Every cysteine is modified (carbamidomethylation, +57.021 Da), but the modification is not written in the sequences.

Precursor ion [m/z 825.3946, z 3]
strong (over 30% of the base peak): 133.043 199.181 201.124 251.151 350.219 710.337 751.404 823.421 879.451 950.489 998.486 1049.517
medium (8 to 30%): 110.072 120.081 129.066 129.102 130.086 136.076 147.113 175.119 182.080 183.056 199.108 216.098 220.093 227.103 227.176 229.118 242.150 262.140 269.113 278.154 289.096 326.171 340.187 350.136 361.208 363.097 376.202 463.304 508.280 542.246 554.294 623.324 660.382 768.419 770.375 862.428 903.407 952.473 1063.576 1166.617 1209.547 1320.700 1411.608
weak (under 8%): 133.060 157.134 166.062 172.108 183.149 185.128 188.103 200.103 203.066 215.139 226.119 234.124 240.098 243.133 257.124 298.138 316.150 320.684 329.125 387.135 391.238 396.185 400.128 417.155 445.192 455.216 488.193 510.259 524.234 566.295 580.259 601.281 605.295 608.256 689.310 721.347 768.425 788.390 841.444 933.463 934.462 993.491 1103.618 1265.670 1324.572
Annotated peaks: 110.072 = imm H | 120.081 = imm F | 129.102 = y1-18 | 130.086 = y1-17 | 133.043 = imm C(cam) | 147.113 = y1 | 157.134 = int(AL-28) | 172.108 = int(QA-28) | 185.128 = int(AL) | 199.108 = int(PE-28) | 200.103 = int(QA) | 201.124 = int(LS) | 203.066 = int(SD) | 215.139 = int(EL-28) | 227.103 = int(PE) | 243.133 = int(EL) | 251.151 = b2 | 257.124 = int(QQ) | 262.140 = y2 | 289.096 = int(CQ) | 298.138 = int(LSD-18) | 316.150 = int(LSD) | 340.187 = int(PEL) | 350.136 = int(SDF) | 350.219 = b3 | 361.208 = y3 | 363.097 = int(SDC) | 376.202 = b6^2 | 387.135 = int(CPE) | 417.155 = int(CQQ) | 445.192 = int(ELSD) | 463.304 = b4 | 488.193 = int(CQQA) | 508.280 = y4 | 542.246 = int(PELSD) | 605.295 = y5-18 | 710.337 = y6 | 823.421 = y7 | 862.428 = b7-17 | 879.451 = b7 | 933.463 = b8-17 | 950.489 = b8 | 1049.517 = y9 | 1063.576 = b9 | 1209.547 = y10 | 1324.572 = y11 | 1411.608 = y12
Best hit: LHVICQQALSDCPELSDFVDK
Probability correct: 99%
Also possible: n/a
Modifications: only the fixed ones
Formula: C106H168N28O36S2
Monoisotopic mass: 2473.1617 Da
Precursor error: +0.1 ppm
Matched intensity: 59%
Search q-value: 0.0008
Observed mass: 2473.162 Da

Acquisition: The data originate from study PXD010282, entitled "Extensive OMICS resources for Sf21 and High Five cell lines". Organisms in this study: Spodoptera frugiperda and Trichoplusia ni. Experimental condition: strain: Sf21; material: cells; extract: tryptic peptides, high pH reversed-phase prefractionated; method: MaxQuant Andromeda peak list, HCD FTMS. Digestion enzyme: trypsin. Fragments with a clear isotope pattern were recalculated as singly charged ions.